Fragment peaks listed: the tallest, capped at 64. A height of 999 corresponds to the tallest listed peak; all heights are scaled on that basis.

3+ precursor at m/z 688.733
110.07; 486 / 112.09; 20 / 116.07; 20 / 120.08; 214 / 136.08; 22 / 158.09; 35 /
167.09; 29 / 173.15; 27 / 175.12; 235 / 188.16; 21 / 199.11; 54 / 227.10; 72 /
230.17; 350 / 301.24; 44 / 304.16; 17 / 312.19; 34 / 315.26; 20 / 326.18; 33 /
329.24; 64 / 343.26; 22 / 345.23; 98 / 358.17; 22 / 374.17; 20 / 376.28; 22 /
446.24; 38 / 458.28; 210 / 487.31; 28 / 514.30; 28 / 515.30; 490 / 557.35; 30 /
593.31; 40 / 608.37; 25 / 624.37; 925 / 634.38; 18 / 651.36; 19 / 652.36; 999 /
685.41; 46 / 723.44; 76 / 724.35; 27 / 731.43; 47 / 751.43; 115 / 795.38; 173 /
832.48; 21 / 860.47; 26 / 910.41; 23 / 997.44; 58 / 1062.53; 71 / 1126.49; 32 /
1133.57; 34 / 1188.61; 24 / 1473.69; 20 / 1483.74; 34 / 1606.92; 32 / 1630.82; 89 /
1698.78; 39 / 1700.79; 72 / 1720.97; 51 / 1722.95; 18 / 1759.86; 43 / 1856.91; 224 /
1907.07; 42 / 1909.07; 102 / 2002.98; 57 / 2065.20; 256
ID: [TMT6plex]-LDVQFSGLTK[TMT6plex]GDAVR, probability 0.90
Formula: C86[13C]8H156N22[15N]2O27
Calculated mass: 2063.1781 Da
Share of listed intensity explained: 20%
Backbone bonds with an ion: 7 of 14
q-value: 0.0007
From protein: Filamin-A (FLNA, P21333)
Location: 907-921
Protein's organism: Homo sapiens
Fragment ions: immonium R-NH3 112.09, immonium F 120.08, y1-NH3 158.09, y1 175.12, cleaved tag 230.17, a1 315.26, b1 343.26, y3 345.23, b2 458.28, b3 557.35, b4 685.41, b5 832.48, y13 1606.92

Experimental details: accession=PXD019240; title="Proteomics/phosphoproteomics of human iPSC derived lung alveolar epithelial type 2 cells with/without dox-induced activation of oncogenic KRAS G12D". Origin (species): Homo sapiens. Conditions of this sample: strain: iPSC line with NKX2-1 GFP and SFTPC tdTomato reporters; material: iPSC-derived alveolar epithelial type 2 cells; genotype: doxycycline-inducible KRAS G12D in AAVS1; extract: whole proteome; tmt mix: doxycycline vs vehicle. Enzyme used for proteolysis: trypsin. Instrument = Q Exactive HF-X. Fragments with a clear isotope pattern were recalculated as singly charged ions.